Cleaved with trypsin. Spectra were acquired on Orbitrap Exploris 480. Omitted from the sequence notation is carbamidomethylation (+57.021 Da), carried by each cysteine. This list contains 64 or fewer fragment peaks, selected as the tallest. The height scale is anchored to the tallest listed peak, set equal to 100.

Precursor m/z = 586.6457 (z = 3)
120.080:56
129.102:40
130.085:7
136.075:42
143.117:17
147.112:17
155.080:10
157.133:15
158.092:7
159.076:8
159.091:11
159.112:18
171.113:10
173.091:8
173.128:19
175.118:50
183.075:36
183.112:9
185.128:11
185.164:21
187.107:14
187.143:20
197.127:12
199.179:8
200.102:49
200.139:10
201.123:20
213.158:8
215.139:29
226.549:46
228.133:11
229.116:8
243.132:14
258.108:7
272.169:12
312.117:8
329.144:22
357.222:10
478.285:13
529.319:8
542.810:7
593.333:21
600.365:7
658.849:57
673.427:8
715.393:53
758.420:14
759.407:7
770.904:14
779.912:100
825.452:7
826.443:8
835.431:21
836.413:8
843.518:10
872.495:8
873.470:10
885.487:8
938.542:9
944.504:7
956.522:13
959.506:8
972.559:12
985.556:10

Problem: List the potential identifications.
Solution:
* AQEIMTELEIAPTRR, probability 99%

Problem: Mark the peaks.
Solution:
175.118: y_1
529.319: y_4
357.222: y_6++
478.285: y_8++
542.810: y_9++
593.333: y_10++
658.849: y_11++
715.393: y_12++
779.912: y_13++
200.102: b_2
329.144: b_3
158.092: y_1-NH3
825.452: y_7-NH3
938.542: y_8-NH3
770.904: y_13-H2O++
835.431: y_14-NH3++
183.075: b_2-NH3
312.117: b_3-NH3
157.133: int. IA-CO
185.128: int. IA
215.139: int. EI-CO
243.132: int. EI
258.108: int. QE